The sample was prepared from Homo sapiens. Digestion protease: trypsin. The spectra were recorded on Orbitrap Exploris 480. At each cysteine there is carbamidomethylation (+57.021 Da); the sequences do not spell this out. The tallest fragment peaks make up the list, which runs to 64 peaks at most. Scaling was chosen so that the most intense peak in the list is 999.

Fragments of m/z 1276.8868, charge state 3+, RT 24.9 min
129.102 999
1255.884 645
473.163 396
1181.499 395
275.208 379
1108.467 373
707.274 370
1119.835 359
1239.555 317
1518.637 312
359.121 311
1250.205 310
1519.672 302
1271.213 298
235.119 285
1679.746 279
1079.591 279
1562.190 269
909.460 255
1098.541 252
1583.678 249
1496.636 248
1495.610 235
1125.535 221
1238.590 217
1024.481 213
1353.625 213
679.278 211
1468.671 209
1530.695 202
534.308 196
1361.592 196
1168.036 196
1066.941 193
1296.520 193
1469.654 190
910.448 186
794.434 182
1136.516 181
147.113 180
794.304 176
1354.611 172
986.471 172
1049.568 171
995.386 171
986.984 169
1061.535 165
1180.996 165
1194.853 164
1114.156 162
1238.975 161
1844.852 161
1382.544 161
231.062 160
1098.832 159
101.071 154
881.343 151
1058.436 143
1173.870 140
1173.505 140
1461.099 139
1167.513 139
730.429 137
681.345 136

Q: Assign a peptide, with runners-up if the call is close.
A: DDQNPHSSNICNISCDKFLDDDLTDDIM[Oxidation]CVKK (confidence 99%)

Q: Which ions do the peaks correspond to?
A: 101.071 immonium Q, 129.102 y1-H2O, 147.113 y1, 231.062 b2, 235.119 internal PH, 275.208 y2, 359.121 b3, 473.163 b4, 534.308 y4, 679.278 a6, 681.345 y5, 707.274 b6, 730.429 y6-CH4SO, 794.304 b7, 794.434 y6, 881.343 b8, 909.460 y7, 986.471 y16^2, 995.386 b9, 1024.481 y8, 1058.436 b18-NH3^2, 1061.535 y9-CH4SO, 1066.941 b18^2, 1108.467 b10, 1125.535 y9, 1167.513 y19^2, 1180.996 b20^2, 1181.499 b20^2 M+1, 1271.213 precursor-NH3^3, 1353.625 y11, 1382.544 b12, 1468.671 y12, 1495.610 b13, 1583.678 y13, 1679.746 y14-NH3

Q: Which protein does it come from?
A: Alpha-lactalbumin (LALBA, P00711, Bos taurus), residues 82 to 113.

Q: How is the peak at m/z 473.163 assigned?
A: The peak at m/z 473.163 is b4: the first 4 residues (DDQN), charge 1+.